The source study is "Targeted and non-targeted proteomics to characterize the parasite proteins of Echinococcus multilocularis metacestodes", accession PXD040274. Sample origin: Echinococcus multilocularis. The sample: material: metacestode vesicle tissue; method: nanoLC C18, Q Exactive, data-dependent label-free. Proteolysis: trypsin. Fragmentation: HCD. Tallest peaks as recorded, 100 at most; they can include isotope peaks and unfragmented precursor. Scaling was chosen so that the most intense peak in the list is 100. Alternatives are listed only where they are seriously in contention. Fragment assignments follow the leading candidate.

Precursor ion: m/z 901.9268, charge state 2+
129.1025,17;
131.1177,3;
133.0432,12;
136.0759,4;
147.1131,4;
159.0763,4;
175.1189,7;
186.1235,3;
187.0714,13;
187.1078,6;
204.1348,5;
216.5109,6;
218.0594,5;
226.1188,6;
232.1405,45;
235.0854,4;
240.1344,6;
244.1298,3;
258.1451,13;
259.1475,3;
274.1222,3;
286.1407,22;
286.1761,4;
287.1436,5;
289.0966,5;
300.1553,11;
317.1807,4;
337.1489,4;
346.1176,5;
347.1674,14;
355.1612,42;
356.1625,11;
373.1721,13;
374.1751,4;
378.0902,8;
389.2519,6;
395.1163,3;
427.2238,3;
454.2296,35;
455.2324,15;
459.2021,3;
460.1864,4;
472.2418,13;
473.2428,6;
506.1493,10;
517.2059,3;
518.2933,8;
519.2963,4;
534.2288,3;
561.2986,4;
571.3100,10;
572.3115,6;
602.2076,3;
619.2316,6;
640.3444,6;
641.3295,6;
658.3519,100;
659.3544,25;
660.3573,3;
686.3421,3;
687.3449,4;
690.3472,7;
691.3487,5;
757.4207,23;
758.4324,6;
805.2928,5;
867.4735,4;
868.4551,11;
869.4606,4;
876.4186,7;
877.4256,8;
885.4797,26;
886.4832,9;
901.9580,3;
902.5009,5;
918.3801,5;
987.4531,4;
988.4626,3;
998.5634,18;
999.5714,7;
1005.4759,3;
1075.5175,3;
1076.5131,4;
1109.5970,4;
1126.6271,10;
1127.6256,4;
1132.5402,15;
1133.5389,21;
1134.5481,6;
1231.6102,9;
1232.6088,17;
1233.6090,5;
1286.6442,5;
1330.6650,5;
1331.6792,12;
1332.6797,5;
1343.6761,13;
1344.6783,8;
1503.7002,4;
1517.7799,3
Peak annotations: imm(C(cam)) 133.0432 | a2 159.0763 | y1 175.1189 | b2 187.0714 | internal-C[+57.0215]G 218.0594 | y2 232.1405 | internal-LC[+57.0215] 274.1222 | internal-IDG 286.1407 | internal-IDG iso1 287.1436 | internal-C[+57.0215]Q 289.0966 | b3 300.1553 | internal-GC[+57.0215]Q 346.1176 | y3 347.1674 | internal-C[+57.0215]GC[+57.0215] 378.0902 | internal-GC[+57.0215]QI 459.2021 | b4 460.1864 | internal-C[+57.0215]GC[+57.0215]Q 506.1493 | b5 517.2059 | y5 561.2986 | y6-H2O 640.3444 | y6-NH3 641.3295 | y6 658.3519 | y6 iso1 659.3544 | y6 iso2 660.3573 | y7 757.4207 | b7 805.2928 | y8-H2O 867.4735 | y8-NH3 868.4551 | y8-NH3 iso1 869.4606 | y8 885.4797 | y8 iso1 886.4832 | b8 918.3801 | y9 998.5634 | y9 iso1 999.5714 | y10-NH3 1109.5970 | y10 1126.6271 | y10 iso1 1127.6256 | y11 1286.6442 | y12 1343.6761 | y12 iso1 1344.6783 | y13 1503.7002
Assignment: DALC[+57.0215]GC[+57.0215]QIQVPTIDGR (0.99)
PTMs: carbamidomethylation on C4 and carbamidomethylation on C6
Elemental formula: C73H123N23O26S2
Error: -3.4 ppm
Explained intensity: 52%
Bond coverage: 13 of 15
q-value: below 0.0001
Protein's organism: Echinococcus multilocularis